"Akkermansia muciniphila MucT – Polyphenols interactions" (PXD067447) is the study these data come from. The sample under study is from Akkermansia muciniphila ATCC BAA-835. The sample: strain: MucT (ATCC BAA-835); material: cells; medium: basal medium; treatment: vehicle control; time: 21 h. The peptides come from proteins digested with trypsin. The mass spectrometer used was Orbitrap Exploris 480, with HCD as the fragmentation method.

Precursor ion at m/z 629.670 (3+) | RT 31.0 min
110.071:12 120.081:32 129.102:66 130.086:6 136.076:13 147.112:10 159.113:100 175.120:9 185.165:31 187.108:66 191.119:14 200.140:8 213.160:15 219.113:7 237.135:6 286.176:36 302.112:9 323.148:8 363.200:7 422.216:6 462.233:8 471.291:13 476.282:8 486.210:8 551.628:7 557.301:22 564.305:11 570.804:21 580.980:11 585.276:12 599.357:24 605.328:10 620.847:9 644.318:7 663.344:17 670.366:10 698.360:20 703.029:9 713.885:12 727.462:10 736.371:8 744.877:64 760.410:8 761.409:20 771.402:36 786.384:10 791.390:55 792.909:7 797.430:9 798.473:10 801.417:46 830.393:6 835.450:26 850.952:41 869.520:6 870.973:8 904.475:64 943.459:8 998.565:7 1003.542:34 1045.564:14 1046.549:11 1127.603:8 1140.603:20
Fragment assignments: imm(H) 110.071, imm(Y) 136.076, a2 159.113, y1 175.120, VL-CO internal 185.165, b2 187.108, VL internal 213.160, HV internal 237.135, b3 286.176, GQH internal 323.148, y3 363.200, GQHV internal 422.216, LYGQ internal 462.233, y4 476.282, YGQH internal 486.210, y10²⁺ 570.804, y5 605.328, y12²⁺ 663.344, y13²⁺ 744.877, y7 791.390, y14-NH3²⁺ 792.909, y14²⁺ 801.417, y15²⁺ 850.952, y8 904.475, y9 1003.542, y10 1140.603
Matches:
* SVVLYGQHVLGEELTSR (prob. 0.99)
PTMs: none
Chemical formula: C83H135N23O27
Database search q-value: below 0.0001
Protein's organism: Akkermansia muciniphila
Neutral mass: 1885.988 Da
Order not fixed by the main ion series: S1-V2, G6-Q7, G11-E12, T15-S16